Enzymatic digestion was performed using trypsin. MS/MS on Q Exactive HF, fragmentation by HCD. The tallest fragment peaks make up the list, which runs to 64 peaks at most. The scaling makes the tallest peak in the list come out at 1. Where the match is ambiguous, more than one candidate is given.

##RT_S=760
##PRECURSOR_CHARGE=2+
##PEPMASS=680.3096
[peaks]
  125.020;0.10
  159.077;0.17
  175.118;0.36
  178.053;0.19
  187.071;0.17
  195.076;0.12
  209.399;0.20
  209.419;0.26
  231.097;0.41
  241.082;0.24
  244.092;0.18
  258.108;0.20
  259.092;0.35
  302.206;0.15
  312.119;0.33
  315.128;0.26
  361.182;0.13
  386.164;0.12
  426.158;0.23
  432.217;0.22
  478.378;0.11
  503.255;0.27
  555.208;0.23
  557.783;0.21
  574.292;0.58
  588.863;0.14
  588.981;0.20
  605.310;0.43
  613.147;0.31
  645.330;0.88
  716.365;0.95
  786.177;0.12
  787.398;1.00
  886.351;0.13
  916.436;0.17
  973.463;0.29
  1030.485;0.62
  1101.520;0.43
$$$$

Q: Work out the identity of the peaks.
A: int(GE-CO) at 159.077, y(1) at 175.118, int(GE) at 187.071, a(2) at 231.097, b(2)-H2O at 241.082, int(GGE) at 244.092, int(AE(cam)) at 258.108, b(2) at 259.092, b(3)-H2O at 312.119, int(EAGG) at 315.128, y(2) at 361.182, b(5)-H2O at 426.158, y(3) at 432.217, y(4) at 503.255, b(6)-H2O at 555.208, y(5) at 574.292, y(6) at 645.330, y(7) at 716.365, y(8) at 787.398, y(9) at 916.436, y(10) at 973.463, y(11) at 1030.485, y(12) at 1101.520

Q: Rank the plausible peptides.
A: EEAGGEAAAAAAE(cam)R 90%